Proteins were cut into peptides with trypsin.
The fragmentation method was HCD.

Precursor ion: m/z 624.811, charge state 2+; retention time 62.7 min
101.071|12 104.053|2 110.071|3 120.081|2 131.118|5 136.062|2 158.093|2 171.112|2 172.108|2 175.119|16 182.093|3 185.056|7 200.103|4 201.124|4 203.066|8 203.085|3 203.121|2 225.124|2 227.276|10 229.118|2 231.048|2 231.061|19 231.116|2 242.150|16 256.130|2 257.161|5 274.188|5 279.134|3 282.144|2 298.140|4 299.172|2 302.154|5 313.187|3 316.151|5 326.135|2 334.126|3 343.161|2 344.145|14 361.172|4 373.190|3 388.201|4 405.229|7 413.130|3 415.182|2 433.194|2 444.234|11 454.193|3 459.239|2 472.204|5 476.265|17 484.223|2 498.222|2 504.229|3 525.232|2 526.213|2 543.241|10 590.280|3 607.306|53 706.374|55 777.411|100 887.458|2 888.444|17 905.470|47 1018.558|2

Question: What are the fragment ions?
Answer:
175.119 → y1
274.188 → y2
405.229 → y3
476.265 → y4
607.306 → y5
706.374 → y6
777.411 → y7
905.470 → y8
1018.558 → y9
231.061 → b2
344.145 → b3
472.204 → b4
543.241 → b5
158.093 → y1-NH3
257.161 → y2-NH3
388.201 → y3-NH3
459.239 → y4-NH3
590.280 → y5-NH3
888.444 → y8-NH3
326.135 → b3-H2O
454.193 → b4-H2O
525.232 → b5-H2O
526.213 → b5-NH3
203.066 → a2
316.151 → a3
171.112 → internal AV
172.108 → internal QA-CO
200.103 → internal QA
201.124 → internal DL-CO
203.085 → internal MA
203.121 → internal VM-CO
229.118 → internal DL
231.116 → internal VM
242.150 → internal LQ
299.172 → internal QAV
302.154 → internal AVM
313.187 → internal LQA
334.126 → internal MAM
373.190 → internal AVMA
433.194 → internal VMAM
101.071 → imm(Q)
104.053 → imm(M)

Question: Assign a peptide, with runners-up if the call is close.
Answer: DDLQAVMAMVR
How sure: 99%
Competing matches: -

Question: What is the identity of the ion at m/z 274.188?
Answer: m/z 274.188 is y2: the last 2 residues (VR), charge 1+.

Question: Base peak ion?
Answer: The signal at m/z 777.411 is annotated y7: the last 7 residues (AVMAMVR), charge 1+.

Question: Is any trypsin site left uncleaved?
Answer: No, none.